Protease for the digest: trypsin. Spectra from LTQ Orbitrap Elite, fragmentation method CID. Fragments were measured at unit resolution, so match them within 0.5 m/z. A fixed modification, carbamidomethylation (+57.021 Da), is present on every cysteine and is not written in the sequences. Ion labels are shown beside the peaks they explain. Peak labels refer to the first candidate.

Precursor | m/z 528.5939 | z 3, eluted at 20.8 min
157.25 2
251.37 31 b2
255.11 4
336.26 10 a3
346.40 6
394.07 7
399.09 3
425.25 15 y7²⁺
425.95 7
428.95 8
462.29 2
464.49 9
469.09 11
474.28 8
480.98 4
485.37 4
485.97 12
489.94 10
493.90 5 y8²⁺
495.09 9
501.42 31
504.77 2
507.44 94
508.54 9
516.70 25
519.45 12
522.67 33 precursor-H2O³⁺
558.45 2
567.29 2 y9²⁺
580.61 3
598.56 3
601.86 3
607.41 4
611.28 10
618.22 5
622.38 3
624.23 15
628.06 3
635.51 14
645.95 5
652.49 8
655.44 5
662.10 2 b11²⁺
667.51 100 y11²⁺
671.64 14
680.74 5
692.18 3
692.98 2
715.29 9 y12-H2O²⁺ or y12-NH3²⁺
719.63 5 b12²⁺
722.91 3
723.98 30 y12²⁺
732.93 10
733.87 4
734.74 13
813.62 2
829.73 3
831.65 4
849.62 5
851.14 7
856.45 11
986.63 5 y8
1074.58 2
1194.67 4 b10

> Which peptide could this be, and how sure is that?
HLLSM(ox)HDAICKDK (very strong, 99%)

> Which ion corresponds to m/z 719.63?
m/z 719.63 corresponds to b12²⁺, i.e. the first 12 residues (HLLSMHDAICKD), charge 2+.